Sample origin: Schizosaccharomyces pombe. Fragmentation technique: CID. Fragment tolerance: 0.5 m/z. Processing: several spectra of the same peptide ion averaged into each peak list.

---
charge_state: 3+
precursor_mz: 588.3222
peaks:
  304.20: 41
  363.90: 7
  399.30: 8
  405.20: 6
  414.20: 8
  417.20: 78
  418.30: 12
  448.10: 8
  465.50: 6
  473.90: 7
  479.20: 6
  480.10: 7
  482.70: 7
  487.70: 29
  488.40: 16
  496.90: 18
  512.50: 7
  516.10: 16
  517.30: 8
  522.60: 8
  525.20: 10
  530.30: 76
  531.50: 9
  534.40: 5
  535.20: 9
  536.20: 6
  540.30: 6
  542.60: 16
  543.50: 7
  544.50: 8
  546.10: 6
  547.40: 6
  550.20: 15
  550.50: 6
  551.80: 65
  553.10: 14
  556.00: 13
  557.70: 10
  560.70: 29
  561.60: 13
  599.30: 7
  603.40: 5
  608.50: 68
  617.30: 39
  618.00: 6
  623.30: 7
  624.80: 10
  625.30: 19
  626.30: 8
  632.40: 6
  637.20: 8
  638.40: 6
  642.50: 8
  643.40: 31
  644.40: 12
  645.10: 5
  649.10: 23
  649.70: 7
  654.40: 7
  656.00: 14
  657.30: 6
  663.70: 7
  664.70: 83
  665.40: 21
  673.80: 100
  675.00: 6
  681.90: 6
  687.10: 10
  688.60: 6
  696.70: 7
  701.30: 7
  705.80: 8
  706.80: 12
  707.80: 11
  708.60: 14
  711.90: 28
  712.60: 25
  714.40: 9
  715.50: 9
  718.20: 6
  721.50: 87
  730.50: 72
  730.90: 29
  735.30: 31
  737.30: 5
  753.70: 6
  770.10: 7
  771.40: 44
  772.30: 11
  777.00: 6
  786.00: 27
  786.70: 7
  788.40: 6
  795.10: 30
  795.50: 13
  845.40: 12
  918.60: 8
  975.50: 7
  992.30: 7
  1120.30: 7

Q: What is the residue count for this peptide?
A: 16 amino acid residues.

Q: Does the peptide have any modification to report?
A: Nope.

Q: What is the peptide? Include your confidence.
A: MDIGILSSLKPAQSFR (confidence 0.98)

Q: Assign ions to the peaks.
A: y5 = 608.50, y8(2+) = 473.90, y11(2+) = 617.30, y12(2+) = 673.80, b4 = 417.20, b5 = 530.30, b6 = 643.40, b7 = 730.50, b14(2+) = 721.50, b15(2+) = 795.10, y2-H2O = 304.20, b4-H2O = 399.30, b6-H2O = 625.30, b14-H2O(2+) = 712.60, b15-H2O(2+) = 786.00, b4+i = 418.30, b6-H2O+i = 626.30, b6+i = 644.40